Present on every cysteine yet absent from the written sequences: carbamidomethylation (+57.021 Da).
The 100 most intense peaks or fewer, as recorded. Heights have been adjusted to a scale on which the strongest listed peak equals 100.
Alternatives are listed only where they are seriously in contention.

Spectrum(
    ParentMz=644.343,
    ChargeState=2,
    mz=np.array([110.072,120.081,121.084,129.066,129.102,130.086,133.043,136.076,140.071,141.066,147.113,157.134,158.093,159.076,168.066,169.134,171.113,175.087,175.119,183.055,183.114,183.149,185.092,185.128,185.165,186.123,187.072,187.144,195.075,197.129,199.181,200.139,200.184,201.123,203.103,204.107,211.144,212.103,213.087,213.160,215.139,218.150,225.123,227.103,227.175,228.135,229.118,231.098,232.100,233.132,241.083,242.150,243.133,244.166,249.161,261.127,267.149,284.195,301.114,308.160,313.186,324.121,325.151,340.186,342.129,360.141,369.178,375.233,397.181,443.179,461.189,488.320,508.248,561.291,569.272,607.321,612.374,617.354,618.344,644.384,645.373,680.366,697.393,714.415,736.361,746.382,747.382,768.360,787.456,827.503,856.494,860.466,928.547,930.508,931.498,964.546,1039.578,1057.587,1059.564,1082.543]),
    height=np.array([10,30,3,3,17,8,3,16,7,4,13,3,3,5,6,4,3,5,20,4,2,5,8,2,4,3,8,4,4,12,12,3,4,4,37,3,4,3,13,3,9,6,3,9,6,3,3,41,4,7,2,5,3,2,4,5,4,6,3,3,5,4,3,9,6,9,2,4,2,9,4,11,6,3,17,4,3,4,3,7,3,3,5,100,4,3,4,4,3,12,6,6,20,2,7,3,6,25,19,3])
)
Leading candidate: TEETLPEILSR [99%]
PTMs: none
Chemical formula: C55H94N14O21
Explained intensity: 53%
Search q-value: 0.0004
Protein: Uncharacterized protein LOC118275069 (LOC118275069, A0A9R0EPK9)
Protein's organism: Spodoptera frugiperda
Measured neutral mass: 1286.671 Da
Order not shown by the fragments: T1-E2, P6-E7, L9-S10
Assignments: 158.093 (y1-NH3) | 175.119 (y1) | 183.114 (internal LS-H2O) | 183.149 (internal LP-CO) | 187.144 (internal TL-CO) | 197.129 (internal TL-H2O) | 199.181 (internal IL-CO) | 200.184 (internal IL-CO M+1) | 201.123 (internal LS) | 203.103 (a2) | 204.107 (a2 M+1) | 211.144 (internal LP) | 213.087 (b2-H2O) | 215.139 (internal TL) | 225.123 (internal EI-H2O) | 227.103 (internal PE) | 227.175 (internal IL) | 231.098 (b2) | 232.100 (b2 M+1) | 243.133 (internal EI) | 340.186 (internal LPE) | 342.129 (b3-H2O) | 360.141 (b3) | 375.233 (y3) | 443.179 (b4-H2O) | 461.189 (b4) | 488.320 (y4) | 697.393 (y6-NH3) | 714.415 (y6) | 827.503 (y7) | 928.547 (y8) | 1039.578 (y9-H2O) | 1057.587 (y9)

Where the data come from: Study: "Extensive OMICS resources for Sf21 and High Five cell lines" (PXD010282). Organisms in this study: Spodoptera frugiperda and Trichoplusia ni. The sample: strain: Sf21; material: cells; extract: tryptic peptides, high pH reversed-phase prefractionated; method: MaxQuant Andromeda peak list, HCD FTMS. The peptides come from proteins digested with trypsin. Charge deconvolution was applied to those fragments whose charge was readable.